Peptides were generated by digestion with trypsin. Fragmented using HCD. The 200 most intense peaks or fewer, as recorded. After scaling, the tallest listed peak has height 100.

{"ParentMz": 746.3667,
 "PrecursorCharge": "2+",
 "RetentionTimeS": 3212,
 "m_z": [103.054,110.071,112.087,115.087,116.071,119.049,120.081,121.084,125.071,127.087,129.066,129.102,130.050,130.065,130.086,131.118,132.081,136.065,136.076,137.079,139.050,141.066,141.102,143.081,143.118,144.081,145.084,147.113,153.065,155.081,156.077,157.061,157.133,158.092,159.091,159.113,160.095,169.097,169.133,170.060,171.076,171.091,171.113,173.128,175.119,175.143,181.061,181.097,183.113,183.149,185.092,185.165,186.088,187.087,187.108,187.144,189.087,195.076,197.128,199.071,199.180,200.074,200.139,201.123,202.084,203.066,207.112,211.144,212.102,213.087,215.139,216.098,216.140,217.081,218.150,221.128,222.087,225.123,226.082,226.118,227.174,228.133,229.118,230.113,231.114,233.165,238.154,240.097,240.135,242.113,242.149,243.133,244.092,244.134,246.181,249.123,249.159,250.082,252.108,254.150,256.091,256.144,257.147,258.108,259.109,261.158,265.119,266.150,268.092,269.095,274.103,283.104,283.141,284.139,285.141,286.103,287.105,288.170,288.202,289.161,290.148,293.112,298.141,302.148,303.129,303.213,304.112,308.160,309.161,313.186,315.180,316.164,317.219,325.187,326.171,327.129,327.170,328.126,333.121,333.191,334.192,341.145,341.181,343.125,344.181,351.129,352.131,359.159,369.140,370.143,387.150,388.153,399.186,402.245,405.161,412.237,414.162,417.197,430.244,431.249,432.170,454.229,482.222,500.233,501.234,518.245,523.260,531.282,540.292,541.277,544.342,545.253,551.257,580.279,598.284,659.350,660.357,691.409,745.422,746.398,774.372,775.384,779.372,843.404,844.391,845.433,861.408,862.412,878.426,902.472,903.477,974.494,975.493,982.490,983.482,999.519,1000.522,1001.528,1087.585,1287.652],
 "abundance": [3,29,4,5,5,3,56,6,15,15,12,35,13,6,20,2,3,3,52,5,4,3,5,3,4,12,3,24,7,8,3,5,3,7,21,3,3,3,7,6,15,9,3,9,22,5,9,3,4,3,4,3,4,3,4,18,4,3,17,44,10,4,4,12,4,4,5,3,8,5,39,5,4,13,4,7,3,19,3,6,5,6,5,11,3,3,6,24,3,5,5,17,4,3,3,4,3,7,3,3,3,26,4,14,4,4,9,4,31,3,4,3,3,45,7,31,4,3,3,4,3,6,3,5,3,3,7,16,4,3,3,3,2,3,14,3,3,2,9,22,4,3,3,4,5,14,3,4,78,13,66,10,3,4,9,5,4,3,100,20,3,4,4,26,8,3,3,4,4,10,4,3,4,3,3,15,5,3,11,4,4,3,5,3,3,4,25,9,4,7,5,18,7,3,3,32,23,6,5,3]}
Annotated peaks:
  430.244 y3
  387.150 b4-H2O
  199.071 b2-H2O
  129.102 y1-H2O
  286.103 b3-H2O
  500.233 b5-H2O
  861.408 y7
  147.113 y1
  333.191 y2
  159.091 imm. W
  431.249 y3 13C
  130.086 y1-NH3
  974.494 y8
  659.350 y5
  130.050 b1
  217.081 b2
  388.153 b4-H2O 13C
  541.277 y4-NH3
  862.412 y7 13C
  405.161 b4
  501.234 b5-H2O 13C
  304.112 b3
  975.493 y8 13C
  660.357 y5 13C
  412.237 y3-H2O
  1087.585 y9
  189.087 a2
  774.372 y6
  540.292 y4-H2O
  200.074 b2-H2O 13C
  287.105 b3-H2O 13C
  334.192 y2 13C
  315.180 y2-H2O
  518.245 b5
  432.170 int SDTQ
  417.197 int ISDT
  160.095 imm. W 13C
  316.164 y2-NH3
  843.404 y7-H2O
Possible identities:
- [+42.0106]-SSSTLISDTQPWK 0.99
Modifications: acetylation on the N-terminus
Monoisotopic mass: 1490.7253 Da
Precursor mass error: -4.3 ppm
Share of listed intensity explained: 33%
Bonds covered: 11 of 12
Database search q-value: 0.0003
Residues the ladder does not order: T9-Q10